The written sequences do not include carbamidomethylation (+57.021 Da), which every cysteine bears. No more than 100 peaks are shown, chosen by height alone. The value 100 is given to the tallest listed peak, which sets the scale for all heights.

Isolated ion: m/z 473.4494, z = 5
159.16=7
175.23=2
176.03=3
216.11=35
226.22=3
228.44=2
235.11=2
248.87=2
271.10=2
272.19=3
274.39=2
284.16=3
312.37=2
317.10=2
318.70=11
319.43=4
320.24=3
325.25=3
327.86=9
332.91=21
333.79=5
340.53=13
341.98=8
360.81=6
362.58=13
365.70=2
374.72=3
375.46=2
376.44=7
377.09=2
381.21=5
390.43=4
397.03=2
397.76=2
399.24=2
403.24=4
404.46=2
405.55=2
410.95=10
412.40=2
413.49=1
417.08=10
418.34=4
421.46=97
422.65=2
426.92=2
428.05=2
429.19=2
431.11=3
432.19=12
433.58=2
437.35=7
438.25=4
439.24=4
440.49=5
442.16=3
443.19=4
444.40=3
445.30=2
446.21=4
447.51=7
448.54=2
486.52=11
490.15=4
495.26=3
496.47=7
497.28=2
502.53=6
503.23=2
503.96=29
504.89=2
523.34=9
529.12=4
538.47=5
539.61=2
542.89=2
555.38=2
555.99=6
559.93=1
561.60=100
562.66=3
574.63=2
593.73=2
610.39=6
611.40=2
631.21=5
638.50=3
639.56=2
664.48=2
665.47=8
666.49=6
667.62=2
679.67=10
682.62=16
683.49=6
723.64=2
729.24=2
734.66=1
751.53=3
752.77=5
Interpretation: ERLPWPQVPGVM(+15.99)HPLNPSHR
Conf.: 80%
Competing matches: ERLPWPQVP(+15.99)GVMHPLNPSHR (15%)
Protein match: Ovocalyxin-32 (OCX32, C7G540)
Position in protein: 24-43
Neutral mass: 2362.211 Da
What each peak is for the first candidate:
y5 610.39
y6^2+ 362.58
y7^2+ 410.95
y12^2+ 679.67
y13^3+ 486.52
y15^3+ 561.60
b5 682.62
b8^2+ 503.96
b5-NH3 665.47
imm. W 159.16
y5 13C 611.40
b5 13C 683.49

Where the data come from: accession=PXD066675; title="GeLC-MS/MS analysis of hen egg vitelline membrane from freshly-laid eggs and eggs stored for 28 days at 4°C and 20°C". In terms of species, the sample is from Gallus gallus. Sample details: strain: Lohmann Tradition laying hens; material: egg vitelline membrane; time: 28 days storage; treatment: storage at 4 °C. enzyme=trypsin. The peptides were measured on LTQ Orbitrap Velos. Expect fragment mass errors of up to 0.5 m/z.